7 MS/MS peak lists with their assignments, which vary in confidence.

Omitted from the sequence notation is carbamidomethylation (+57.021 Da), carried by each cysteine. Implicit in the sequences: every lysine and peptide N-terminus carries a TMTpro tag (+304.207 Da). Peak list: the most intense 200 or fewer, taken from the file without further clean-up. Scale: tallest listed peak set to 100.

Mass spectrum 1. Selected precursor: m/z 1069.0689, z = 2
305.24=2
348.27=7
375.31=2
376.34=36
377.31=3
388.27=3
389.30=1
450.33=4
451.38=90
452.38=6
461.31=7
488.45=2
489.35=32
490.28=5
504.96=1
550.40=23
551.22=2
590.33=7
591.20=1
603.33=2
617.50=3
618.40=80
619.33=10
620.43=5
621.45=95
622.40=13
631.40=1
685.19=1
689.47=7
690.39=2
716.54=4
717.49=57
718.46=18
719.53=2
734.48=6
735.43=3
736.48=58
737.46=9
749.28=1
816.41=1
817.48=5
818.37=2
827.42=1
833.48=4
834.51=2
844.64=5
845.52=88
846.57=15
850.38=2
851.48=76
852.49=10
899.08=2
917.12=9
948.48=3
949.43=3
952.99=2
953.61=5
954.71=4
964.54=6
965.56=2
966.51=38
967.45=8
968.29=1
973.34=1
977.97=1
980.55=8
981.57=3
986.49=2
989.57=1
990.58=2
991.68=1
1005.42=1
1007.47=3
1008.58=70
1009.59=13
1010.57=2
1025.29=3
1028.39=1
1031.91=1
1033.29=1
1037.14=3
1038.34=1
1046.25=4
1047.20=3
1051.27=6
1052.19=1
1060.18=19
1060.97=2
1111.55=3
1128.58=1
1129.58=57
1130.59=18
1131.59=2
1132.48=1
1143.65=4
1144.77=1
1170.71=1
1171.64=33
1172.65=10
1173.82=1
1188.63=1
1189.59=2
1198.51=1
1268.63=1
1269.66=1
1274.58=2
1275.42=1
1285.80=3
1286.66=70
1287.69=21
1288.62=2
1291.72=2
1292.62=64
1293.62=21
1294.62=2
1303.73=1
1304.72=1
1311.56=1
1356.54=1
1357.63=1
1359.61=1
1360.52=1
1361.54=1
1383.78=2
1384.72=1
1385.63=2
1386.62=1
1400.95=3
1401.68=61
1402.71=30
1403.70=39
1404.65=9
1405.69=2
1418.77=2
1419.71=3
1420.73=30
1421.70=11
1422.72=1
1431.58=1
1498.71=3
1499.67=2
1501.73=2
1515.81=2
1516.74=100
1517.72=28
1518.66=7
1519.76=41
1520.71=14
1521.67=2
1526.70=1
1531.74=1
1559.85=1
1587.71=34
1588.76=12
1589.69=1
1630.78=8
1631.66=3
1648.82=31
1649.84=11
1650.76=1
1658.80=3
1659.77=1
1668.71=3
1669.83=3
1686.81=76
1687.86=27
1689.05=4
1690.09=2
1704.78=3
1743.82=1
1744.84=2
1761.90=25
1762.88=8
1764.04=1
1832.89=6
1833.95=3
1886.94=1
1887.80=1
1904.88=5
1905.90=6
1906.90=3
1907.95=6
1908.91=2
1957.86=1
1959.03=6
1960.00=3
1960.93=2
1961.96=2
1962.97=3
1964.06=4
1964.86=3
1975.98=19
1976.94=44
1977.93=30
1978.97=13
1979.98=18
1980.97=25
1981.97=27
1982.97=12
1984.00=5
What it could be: not identified

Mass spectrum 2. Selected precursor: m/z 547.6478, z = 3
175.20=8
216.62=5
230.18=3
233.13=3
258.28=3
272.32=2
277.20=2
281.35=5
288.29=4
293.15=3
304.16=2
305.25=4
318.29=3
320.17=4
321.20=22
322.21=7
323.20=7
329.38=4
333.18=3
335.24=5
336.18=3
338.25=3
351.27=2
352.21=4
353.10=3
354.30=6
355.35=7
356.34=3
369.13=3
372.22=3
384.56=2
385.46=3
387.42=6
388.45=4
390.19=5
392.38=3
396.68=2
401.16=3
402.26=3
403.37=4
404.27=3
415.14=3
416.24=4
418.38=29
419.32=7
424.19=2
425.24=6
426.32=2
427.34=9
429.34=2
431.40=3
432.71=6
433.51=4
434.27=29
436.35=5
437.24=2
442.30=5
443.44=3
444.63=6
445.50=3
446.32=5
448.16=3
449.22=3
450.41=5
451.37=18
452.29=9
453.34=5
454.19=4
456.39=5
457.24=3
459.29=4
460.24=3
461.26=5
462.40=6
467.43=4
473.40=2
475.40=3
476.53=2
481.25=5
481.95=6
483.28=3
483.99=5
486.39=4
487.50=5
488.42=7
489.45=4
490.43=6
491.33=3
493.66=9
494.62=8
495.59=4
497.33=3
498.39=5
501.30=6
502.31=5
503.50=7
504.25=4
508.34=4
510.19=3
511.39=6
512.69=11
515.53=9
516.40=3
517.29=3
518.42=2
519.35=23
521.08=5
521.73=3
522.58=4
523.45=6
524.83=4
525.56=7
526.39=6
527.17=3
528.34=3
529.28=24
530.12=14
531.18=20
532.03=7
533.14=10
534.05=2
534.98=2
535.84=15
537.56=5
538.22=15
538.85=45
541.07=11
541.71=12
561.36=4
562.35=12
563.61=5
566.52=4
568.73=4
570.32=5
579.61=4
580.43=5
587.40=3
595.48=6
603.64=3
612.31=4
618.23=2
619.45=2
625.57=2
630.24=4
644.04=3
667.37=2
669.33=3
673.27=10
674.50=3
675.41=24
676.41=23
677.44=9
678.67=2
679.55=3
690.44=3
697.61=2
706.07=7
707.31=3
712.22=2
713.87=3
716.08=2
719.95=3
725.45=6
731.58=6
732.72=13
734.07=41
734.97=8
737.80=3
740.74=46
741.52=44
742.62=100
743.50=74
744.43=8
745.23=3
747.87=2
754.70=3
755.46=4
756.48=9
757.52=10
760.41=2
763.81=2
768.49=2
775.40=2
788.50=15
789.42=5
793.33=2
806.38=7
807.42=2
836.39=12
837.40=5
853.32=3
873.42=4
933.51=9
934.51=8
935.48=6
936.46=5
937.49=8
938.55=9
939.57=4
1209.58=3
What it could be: no reliable match

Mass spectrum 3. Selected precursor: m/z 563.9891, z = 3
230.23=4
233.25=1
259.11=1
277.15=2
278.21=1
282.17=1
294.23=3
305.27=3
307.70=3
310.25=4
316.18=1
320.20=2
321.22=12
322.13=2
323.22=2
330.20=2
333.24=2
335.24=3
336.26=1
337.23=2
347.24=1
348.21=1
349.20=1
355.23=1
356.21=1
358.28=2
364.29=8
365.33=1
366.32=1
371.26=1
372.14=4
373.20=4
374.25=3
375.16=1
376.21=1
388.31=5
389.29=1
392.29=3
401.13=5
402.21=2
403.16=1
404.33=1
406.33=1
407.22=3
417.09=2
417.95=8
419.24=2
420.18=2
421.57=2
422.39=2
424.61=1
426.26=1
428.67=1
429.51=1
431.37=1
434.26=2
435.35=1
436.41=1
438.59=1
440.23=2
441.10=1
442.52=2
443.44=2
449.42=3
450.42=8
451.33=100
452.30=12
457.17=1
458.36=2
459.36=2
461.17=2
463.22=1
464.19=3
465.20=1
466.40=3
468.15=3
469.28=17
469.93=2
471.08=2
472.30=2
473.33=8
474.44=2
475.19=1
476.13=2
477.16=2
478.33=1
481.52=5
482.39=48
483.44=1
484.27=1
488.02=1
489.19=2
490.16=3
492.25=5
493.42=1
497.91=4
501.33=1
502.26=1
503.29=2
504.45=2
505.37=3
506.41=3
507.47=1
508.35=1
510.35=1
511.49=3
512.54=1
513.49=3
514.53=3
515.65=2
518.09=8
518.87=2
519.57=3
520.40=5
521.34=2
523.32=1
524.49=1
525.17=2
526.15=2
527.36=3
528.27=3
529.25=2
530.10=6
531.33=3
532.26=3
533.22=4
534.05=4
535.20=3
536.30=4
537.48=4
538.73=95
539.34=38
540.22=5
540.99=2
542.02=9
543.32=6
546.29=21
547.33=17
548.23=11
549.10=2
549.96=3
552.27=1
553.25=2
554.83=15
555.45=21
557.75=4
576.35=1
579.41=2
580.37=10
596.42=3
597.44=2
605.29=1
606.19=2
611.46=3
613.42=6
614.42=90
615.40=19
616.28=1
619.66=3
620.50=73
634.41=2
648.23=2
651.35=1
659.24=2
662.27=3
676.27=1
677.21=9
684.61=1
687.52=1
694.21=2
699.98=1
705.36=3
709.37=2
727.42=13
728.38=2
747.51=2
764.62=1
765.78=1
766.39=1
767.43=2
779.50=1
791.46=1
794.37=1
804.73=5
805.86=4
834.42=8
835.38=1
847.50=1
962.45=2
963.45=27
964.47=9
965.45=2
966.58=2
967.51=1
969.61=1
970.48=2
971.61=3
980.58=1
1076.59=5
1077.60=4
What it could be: {"ELSAEELYK": 0.95}
Mods: only the fixed ones
Intensity explained: 48%
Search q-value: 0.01
Assigned peaks:
451.33  y1 +K
614.42  y2 +Y
727.42  y3 +L
634.41  b3 +ELS
705.36  b4 +A
834.42  b5 +E
963.45  b6 +E
482.39  b6(2+)
1076.59  b7 +L
538.73  b7(2+)
620.50  b8(2+) +Y
473.33  b6-H2O(2+)
452.30  y1 13C
615.40  y2 13C
728.38  y3 13C
835.38  b5 13C
964.47  b6 13C
1077.60  b7 13C

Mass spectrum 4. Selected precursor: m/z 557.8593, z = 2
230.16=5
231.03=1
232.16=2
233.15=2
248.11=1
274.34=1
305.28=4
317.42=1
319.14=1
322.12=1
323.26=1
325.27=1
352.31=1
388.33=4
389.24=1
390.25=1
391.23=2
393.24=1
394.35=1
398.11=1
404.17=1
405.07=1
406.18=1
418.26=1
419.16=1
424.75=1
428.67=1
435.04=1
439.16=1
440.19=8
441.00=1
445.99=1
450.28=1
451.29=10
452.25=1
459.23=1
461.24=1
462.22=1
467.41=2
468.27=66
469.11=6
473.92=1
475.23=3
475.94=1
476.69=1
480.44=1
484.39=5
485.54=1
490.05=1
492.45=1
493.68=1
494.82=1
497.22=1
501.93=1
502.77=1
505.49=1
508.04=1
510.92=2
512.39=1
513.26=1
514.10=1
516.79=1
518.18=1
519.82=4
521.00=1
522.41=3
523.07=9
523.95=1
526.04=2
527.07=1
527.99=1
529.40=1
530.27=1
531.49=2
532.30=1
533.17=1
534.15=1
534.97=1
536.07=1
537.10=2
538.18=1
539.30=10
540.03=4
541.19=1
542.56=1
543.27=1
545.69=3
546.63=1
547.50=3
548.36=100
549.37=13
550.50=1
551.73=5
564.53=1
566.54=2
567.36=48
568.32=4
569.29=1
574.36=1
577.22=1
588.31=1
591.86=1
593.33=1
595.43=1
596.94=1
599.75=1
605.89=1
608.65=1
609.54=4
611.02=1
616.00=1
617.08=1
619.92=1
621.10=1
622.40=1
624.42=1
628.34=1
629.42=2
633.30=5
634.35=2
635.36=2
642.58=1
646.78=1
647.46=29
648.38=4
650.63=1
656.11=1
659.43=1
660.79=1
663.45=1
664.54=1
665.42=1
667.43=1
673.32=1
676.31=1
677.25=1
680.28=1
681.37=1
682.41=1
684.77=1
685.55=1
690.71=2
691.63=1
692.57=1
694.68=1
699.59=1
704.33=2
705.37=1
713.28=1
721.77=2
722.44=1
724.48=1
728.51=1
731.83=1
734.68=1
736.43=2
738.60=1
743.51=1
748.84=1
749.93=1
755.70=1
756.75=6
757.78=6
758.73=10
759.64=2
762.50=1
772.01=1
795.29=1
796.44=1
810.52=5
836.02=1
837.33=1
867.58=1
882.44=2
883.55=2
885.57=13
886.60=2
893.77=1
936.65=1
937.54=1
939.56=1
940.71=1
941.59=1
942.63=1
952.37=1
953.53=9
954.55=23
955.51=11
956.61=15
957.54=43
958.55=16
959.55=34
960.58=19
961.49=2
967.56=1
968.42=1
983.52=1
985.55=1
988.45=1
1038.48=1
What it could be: not identified

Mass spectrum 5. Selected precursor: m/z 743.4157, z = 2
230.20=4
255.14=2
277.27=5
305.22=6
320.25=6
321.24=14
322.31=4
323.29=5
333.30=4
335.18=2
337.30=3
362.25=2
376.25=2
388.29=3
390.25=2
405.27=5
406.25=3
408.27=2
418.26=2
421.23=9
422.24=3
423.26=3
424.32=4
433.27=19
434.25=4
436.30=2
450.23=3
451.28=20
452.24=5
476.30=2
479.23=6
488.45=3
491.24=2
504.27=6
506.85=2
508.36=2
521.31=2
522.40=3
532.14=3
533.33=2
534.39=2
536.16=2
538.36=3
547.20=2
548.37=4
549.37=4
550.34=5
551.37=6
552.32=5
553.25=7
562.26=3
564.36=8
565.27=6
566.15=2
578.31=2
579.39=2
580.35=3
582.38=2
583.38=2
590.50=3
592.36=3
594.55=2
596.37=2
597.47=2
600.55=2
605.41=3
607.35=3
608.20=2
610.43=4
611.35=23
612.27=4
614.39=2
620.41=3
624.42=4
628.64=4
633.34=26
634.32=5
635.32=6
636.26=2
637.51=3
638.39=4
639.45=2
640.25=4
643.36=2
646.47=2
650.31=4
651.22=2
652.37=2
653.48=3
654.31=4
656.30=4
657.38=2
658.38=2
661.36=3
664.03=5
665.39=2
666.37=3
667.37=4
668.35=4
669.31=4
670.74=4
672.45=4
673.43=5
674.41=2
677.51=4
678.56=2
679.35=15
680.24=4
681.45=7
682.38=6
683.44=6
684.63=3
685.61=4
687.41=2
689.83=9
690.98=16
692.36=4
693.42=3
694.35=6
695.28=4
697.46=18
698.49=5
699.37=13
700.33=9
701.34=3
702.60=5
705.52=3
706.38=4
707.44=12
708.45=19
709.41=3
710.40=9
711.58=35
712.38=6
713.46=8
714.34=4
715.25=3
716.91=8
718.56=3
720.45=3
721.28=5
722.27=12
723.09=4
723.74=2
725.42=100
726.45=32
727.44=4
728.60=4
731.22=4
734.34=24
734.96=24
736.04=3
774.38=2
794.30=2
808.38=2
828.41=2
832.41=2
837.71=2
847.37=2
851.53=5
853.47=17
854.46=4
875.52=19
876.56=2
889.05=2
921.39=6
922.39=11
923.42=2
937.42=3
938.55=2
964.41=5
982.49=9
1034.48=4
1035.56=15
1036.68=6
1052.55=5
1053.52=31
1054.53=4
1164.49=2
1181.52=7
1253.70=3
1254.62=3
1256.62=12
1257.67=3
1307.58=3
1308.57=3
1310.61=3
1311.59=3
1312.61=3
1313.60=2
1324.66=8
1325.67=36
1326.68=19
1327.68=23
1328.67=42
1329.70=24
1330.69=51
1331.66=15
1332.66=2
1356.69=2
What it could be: {"QAEIECK": 0.55}
Assigned peaks:
451.28  y1 +K
611.35  y2 +C
853.47  y4 +IE
982.49  y5 +E
1053.52  y6 +A
433.27  b1 +Q
504.27  b2 +A
633.34  b3 +E
875.52  b5 +IE
405.27  a1
476.30  a2
1035.56  b6 or y6-H2O
734.34  precursor-H2O(2+)
452.24  y1 13C
612.27  y2 13C
634.32  b3 13C
854.46  y4 13C
876.56  b5 13C
1054.53  y6 13C

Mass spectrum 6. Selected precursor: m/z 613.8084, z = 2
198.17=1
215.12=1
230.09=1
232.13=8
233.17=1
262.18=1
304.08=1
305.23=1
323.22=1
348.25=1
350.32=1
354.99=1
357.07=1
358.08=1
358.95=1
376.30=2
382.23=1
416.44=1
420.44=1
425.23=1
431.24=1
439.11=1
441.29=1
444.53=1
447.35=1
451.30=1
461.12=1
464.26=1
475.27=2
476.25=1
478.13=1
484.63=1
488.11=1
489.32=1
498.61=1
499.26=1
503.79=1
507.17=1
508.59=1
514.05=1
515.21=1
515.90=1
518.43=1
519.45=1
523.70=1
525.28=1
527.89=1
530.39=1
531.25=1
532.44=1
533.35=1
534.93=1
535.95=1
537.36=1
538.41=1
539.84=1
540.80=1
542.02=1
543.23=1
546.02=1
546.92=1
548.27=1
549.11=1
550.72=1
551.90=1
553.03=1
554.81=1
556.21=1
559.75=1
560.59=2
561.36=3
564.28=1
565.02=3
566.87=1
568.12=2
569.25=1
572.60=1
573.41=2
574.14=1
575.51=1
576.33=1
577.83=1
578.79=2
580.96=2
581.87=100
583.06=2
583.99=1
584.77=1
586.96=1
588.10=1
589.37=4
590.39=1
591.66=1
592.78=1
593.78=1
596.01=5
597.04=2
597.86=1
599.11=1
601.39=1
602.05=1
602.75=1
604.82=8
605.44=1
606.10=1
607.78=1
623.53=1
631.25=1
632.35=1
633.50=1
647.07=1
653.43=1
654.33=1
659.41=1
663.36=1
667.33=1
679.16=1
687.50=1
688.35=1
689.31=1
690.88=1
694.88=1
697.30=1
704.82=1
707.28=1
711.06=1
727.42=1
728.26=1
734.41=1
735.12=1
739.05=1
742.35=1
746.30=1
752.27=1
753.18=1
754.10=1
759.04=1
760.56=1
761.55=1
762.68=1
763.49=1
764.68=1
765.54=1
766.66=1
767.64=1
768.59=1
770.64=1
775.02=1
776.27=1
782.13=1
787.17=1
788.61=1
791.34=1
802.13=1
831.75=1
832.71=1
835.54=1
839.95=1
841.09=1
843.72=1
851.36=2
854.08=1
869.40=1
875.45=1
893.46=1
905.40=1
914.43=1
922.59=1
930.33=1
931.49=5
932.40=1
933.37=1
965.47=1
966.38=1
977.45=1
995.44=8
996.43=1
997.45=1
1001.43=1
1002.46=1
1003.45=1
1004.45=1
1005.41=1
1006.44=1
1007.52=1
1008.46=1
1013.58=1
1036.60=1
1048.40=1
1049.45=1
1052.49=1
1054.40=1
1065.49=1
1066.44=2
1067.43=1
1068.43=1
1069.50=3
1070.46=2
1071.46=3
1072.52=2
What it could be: {"AVGM[+15.9949]SNDGR": 0.30}
Assigned peaks:
232.13  y2 +GR
851.36  y8
475.27  b2 +AV
995.44  b7
604.82  precursor-H2O(2+)
476.25  b2 13C
996.43  b7 13C

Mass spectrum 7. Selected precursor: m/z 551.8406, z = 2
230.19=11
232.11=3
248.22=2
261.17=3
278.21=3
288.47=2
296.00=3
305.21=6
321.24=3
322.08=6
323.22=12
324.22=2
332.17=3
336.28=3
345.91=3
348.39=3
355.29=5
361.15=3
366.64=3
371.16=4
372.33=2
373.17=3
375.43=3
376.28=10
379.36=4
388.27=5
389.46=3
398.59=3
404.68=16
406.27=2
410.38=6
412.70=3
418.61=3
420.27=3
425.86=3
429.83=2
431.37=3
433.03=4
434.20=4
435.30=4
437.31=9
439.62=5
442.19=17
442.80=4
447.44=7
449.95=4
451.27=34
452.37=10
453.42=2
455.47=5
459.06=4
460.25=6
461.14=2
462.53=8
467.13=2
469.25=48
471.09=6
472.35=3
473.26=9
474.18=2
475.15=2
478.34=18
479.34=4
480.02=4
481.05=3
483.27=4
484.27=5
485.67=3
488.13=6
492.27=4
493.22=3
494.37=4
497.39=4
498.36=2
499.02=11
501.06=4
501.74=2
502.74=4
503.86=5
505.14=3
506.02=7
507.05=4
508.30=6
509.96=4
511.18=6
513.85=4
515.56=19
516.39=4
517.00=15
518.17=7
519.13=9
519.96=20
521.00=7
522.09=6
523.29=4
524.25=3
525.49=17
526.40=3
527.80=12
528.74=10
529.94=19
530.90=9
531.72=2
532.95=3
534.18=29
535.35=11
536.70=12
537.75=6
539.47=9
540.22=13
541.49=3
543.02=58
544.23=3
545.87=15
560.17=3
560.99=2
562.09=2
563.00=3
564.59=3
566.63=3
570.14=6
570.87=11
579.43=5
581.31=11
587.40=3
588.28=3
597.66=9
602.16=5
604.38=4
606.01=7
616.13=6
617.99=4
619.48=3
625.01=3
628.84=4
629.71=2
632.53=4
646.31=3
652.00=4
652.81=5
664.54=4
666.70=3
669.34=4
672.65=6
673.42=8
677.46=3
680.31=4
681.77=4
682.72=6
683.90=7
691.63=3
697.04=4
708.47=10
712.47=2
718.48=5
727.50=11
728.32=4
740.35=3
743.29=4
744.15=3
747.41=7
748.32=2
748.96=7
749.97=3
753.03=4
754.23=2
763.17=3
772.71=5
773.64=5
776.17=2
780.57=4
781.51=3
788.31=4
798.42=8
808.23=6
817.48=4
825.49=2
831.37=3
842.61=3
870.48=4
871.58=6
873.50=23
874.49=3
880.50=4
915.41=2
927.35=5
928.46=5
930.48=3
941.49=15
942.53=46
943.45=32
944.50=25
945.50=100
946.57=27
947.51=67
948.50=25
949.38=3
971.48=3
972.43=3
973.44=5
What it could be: no confident match

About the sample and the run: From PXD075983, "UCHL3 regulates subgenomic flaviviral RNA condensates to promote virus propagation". In terms of species, the sample is from Homo sapiens. The sample: strain: HEK293; material: streptavidin pulldown of cell lysate; extract: biotinylated proteins (BASU proximity labelling, streptavidin enrichment); mixed conditions: ZIKV sfRNA-BoxB or control RNA motif, Zika virus or mock infection. Protein cleavage by trypsin. These are CID spectra acquired on Q Exactive HF. Fragment tolerance: 0.5 m/z.